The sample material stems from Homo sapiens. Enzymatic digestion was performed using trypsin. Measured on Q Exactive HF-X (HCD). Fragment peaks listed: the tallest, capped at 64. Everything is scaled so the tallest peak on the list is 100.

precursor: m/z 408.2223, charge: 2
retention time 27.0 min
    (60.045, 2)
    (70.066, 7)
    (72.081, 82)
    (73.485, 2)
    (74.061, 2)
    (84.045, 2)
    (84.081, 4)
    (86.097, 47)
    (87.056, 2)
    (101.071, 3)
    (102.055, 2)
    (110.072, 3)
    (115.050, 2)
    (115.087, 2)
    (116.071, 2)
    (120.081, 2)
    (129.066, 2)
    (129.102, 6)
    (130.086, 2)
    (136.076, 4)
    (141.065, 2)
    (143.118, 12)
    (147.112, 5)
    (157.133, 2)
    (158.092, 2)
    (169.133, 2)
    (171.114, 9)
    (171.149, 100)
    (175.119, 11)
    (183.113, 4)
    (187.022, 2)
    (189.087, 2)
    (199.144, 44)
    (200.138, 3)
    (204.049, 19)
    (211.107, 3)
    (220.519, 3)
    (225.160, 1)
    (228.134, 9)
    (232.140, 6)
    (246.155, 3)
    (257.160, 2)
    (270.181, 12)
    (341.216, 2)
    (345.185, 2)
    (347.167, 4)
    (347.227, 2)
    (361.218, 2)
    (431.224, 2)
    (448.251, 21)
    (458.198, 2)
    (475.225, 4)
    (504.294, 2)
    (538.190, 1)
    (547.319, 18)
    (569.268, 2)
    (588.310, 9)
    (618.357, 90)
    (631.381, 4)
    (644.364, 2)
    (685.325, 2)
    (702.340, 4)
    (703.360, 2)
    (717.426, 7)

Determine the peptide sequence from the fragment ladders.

The uncharged mass of the precursor at m/z 408.2223 (2+) is 814.430 Da.

y ladder from the C-terminus, baseline water + proton = 19.018:
y1 175.119: +156.101 = R
y2 232.140: +57.021 = G
y3 347.167: +115.027 = D
y4 475.225: +128.058 = Q
y5 588.310: +113.085 = L/I
From the last y ion to the whole peptide (MH+): 227.13 = a gap that may be A + R, or L/I + N, or Q + V (this step gives no order)

b ladder, read from the N-terminal end, beginning with a proton (1.007):
b2 228.134: +227.127 = a gap that may be A + R, or L/I + N, or Q + V (this step gives no order)
b3 341.216: +113.082 = L/I

What the steps support is [gap 227.127]LQDGR; they leave the rest open. Leu and Ile weigh the same, so both are written L.

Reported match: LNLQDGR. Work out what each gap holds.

The gap of 227.127 is LN, calculated 227.127.
Peptide mass: 814.430 Da (calculated).

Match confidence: 99%
Assignments:
| m/z | ion |
|---|---|
| 86.097 | immonium L/I |
| 175.119 | y1 |
| 228.134 | b2 |
| 588.310 | y5 |
| 232.140 | y2 |
| 475.225 | y4 |
| 347.167 | y3 |
| 211.107 | b2-NH3 |
| 200.138 | a2 |
| 101.071 | immonium Q |
| 87.056 | immonium N |
| 84.045 | immonium Q-NH3 |
| 158.092 | y1-NH3 |
| 685.325 | y6-NH3 |
| 458.198 | y4-NH3 |
| 341.216 | b3 |